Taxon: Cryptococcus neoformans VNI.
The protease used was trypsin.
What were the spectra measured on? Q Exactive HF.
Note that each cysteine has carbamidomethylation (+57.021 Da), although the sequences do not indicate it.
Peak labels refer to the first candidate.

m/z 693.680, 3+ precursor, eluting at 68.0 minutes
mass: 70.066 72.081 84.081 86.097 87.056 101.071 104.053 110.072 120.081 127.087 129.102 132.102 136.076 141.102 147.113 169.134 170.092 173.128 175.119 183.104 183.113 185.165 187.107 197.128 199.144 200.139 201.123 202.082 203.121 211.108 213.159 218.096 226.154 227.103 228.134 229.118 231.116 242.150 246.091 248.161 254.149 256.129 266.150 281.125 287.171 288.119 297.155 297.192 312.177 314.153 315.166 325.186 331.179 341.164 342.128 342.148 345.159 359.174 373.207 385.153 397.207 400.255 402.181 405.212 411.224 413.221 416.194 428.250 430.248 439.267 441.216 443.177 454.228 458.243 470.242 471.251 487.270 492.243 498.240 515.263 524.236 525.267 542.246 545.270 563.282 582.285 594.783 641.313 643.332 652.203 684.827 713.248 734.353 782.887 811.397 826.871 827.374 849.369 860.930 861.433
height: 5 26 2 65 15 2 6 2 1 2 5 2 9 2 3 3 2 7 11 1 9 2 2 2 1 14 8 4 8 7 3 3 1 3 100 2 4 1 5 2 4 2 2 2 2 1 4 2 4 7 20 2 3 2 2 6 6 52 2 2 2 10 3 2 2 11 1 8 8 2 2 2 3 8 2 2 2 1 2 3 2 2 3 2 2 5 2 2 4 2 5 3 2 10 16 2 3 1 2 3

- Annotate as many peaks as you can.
  175.119 (y1), 312.177 (y2), 643.332 (y5), 684.827 (y11^2+), 734.353 (y12^2+), 782.887 (y13^2+), 811.397 (y14^2+), 860.930 (y15^2+), 228.134 (b2), 359.174 (b3), 458.243 (b4), 515.263 (b5), 211.108 (b2-NH3), 341.164 (b3-H2O), 342.148 (b3-NH3), 441.216 (b4-NH3), 498.240 (b5-NH3), 200.139 (a2), 331.179 (a3), 430.248 (a4), 487.270 (a5), 169.134 (int(PV-CO)), 197.128 (int(PV)), 203.121 (int(MV-CO)), 218.096 (int(NM-CO)), 231.116 (int(MV)), 246.091 (int(NM)), 254.149 (int(VGP)), 325.186 (int(GPVA)), 345.159 (int(NMV)), 397.207 (int(PVAE)), 402.181 (int(NMVG)), 525.267 (int(PVAEQ)), 70.066 (imm. P), 72.081 (imm. V), 86.097 (imm. L/I), 87.056 (imm. N), 101.071 (imm. Q), 104.053 (imm. M), 110.072 (imm. H), 136.076 (imm. Y), 861.433 (y15^2+ M+1)

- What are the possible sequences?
  1. LNMVGPVAEQPHYSMLHR | 99%

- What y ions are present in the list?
  y1, y2, y5, y11, y12, y13, y14 and y15.

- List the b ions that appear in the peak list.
  b2, b3, b4 and b5.

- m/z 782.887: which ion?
  The annotation at m/z 782.887 is y13^2+, which stands for the last 13 residues (PVAEQPHYSMLHR), charge 2+.